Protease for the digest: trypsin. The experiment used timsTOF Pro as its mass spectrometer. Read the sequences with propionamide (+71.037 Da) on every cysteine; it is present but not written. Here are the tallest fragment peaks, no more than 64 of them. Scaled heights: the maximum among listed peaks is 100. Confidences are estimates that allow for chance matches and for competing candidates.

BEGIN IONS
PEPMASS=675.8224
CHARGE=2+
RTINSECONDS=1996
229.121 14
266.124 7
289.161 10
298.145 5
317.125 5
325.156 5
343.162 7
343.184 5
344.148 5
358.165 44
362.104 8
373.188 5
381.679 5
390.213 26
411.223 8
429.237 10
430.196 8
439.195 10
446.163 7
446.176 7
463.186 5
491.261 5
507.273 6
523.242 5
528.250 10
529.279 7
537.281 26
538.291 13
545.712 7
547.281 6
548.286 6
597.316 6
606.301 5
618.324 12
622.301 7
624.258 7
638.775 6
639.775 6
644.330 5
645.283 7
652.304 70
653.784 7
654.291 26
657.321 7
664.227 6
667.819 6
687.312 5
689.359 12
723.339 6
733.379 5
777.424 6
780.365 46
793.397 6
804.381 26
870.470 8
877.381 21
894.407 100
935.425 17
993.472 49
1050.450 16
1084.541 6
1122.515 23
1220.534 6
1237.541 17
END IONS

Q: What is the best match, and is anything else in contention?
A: IDEVNQDFTNR (prob. 99%)

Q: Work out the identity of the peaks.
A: 229.121 [b2], 289.161 [y2], 343.162 [EVN internal], 344.148 [DEV internal], 358.165 [b3], 373.188 [y3-NH3], 381.679 [y6-H2O 2+], 390.213 [y3], 439.195 [y7-NH3 2+], 537.281 [y4], 652.304 [y5], 780.365 [y6], 877.381 [y7-NH3], 894.407 [y7], 993.472 [y8], 1122.515 [y9], 1220.534 [y10-NH3], 1237.541 [y10]

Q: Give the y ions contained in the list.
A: y2, y3, y4, y5, y6, y7, y8, y9 and y10.

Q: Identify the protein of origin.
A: Fibrinogen alpha chain (FGA, P02671), residues 74 to 84.